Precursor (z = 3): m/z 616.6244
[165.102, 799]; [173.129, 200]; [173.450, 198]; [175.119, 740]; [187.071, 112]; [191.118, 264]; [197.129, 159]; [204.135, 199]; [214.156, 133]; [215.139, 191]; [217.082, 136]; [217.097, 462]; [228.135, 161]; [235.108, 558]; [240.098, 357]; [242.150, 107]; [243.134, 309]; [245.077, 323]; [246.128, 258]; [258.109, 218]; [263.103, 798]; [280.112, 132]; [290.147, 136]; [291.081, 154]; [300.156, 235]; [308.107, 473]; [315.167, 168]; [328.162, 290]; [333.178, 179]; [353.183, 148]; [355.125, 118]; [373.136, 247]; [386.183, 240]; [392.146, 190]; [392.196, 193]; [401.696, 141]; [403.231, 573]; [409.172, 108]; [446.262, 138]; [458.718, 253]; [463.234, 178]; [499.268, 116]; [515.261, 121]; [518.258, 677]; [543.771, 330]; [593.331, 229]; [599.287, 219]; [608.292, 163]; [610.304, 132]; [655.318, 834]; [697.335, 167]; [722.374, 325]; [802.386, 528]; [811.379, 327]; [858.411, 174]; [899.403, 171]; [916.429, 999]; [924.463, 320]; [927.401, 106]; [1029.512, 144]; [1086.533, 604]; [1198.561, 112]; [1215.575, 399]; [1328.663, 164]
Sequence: FDEQLEGINFHDIDR
Reliability: firm, 99%
Mods: none
Molecular formula: C81H118N22O28
Precursor error: +1.5 ppm
Explained intensity: 64%
Cleavages seen: 13 of 14
Protein: Glutamine--fructose-6-phosphate aminotransferase [isomerizing] (glmS, Q8RG65)
Position in protein: 280-294
Protein's organism: Fusobacterium nucleatum
Fragment annotation:
175.119 y1
290.147 y2
403.231 y3
518.258 y4
655.318 y5
328.162 y5 2+
802.386 y6
401.696 y6 2+
916.429 y7
458.718 y7 2+
1029.512 y8
515.261 y8 2+
1086.533 y9
543.771 y9 2+
1215.575 y10
608.292 y10 2+
1328.663 y11
263.103 b2
392.146 b3
899.403 y7-NH3
1198.561 y10-NH3
599.287 y10-H2O 2+
235.108 a2
187.071 internal EG
214.156 internal QL-CO
215.139 internal LE-CO
217.082 internal DE-CO
228.135 internal IN
240.098 internal EQ-H2O
242.150 internal QL
243.134 internal LE
245.077 internal DE
258.109 internal EQ
300.156 internal LEG
355.125 internal DEQ-H2O
373.136 internal DEQ

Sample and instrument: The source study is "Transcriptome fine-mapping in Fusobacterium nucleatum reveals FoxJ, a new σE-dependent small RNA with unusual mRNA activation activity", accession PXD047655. The sample was sourced from Fusobacterium nucleatum subsp. nucleatum ATCC 23726. Recorded for this sample: strain: ATCC 23726; material: cells; genome: NZ_CP028109.1. The proteins were cleaved with trypsin. Spectra were recorded on Orbitrap Fusion using HCD fragmentation.